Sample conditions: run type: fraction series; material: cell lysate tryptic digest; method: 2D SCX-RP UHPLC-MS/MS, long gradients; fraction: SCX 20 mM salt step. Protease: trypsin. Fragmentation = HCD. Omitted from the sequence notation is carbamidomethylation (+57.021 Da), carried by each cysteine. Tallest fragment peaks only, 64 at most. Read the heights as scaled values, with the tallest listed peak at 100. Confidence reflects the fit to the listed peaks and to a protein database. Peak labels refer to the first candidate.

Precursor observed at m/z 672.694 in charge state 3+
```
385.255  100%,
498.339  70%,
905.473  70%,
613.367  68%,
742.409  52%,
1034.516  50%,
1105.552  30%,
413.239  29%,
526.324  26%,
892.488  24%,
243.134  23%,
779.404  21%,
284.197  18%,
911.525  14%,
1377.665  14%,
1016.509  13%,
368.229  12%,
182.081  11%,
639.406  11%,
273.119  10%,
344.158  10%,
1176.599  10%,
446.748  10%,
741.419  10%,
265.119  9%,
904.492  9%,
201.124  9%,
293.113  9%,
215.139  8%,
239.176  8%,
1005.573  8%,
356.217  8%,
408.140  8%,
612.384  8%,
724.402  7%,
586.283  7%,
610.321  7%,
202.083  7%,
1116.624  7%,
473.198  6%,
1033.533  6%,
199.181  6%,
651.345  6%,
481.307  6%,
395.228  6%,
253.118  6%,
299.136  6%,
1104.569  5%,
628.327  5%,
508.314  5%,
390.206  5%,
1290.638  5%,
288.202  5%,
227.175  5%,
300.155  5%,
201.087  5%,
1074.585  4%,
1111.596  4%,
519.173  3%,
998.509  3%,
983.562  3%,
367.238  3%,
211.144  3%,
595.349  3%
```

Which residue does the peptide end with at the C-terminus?
Arginine (R)

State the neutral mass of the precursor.
The expression (m/z − 1.00728) × 3 evaluates to 2015.060 Da.

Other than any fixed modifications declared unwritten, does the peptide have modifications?
Yes. What should be reported: deamidation on N14.

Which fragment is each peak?
y2 = 288.202; y3 = 385.255; y4 = 498.339; y5 = 613.367; y6 = 742.409; y7 = 905.473; y8 = 1034.516; y9 = 1105.552; y10 = 1176.599; y11 = 1290.638; y12 = 1377.665; b3 = 284.197; b4 = 413.239; b5 = 526.324; b6 = 639.406; b9 = 911.525; b11 = 1111.596; y3-17 = 368.229; y6-18 = 724.402; y8-18 = 1016.509; b4-18 = 395.228; b5-18 = 508.314; int(LI-28) = 199.181; int(AE) = 201.087; int(IS) = 201.124; int(SN) = 202.083; int(IP) = 211.144; int(IE-28) = 215.139; int(LI) = 227.175; int(IE) = 243.134; int(EY-28) = 265.119; int(SNA) = 273.119; int(EY) = 293.113; int(SNAA) = 344.158; int(LIE) = 356.217; int(YEN[Deamidated]) = 408.140

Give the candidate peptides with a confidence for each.
GLIEIISNAAEYEN[Deamidated]IPIR 0.99

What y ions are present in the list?
y2, y3, y4, y5, y6, y7, y8, y9, y10, y11 and y12.

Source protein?
U5 small nuclear ribonucleoprotein 200 kDa helicase (SNRNP200, O75643), residues 1844 to 1861.

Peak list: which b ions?
b3, b4, b5, b6, b9 and b11.

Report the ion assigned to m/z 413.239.
Assignment for m/z 413.239: b4, i.e. the first 4 residues (GLIE), charge 1+.